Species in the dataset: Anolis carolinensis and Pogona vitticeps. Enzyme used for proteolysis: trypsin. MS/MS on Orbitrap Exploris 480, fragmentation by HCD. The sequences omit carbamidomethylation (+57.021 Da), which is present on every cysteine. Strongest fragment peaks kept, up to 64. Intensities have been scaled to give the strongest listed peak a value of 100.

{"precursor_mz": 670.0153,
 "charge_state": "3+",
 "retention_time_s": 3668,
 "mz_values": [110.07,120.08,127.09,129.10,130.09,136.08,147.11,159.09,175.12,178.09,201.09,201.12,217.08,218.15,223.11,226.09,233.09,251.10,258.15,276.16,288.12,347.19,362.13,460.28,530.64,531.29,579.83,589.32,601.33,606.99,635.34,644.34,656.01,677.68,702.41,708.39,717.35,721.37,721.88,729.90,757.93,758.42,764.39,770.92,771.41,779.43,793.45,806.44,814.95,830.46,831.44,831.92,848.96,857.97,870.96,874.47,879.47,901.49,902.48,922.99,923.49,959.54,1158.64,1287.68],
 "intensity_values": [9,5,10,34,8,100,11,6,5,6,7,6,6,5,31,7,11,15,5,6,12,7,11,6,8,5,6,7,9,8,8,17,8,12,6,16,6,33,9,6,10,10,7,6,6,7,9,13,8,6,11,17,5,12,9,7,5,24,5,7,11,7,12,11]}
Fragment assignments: y1-H2O+ (129.10) | y1-NH3+ (130.09) | immonium Y (136.08) | y1+ (147.11) | int(EA) (201.09) | int(SE) (217.08) | a2+ (223.11) | b2-H2O+ (233.09) | b2+ (251.10) | y2-H2O+ (258.15) | y2+ (276.16) | int(SEA) (288.12) | y3+ (347.19) | b3-H2O+ (362.13) | y4+ (460.28) | y10++ (579.83) | y5+ (589.32) | y11-H2O++ (635.34) | y11++ (644.34) | y6+ (702.41) | y12-NH3++ (721.37) | y12++ (729.90) | y13-NH3++ (770.92) | y13++ (779.43) | y14-NH3++ (806.44) | y14++ (814.95) | y15-NH3++ (870.96) | y15++ (879.47) | y16++ (922.99) | y16++ isotope (923.49) | y8+ (959.54) | y10+ (1158.64) | y11+ (1287.68)
Rank 1: YSEAVK(+43.01)EAQEKLELAEK
Confidence in the match: 85%
PTMs: carbamylation on K6
Intensity explained: 62%
Backbone bonds with an ion: 14 of 16
Order taken from the database: A8-Q9, E10-K11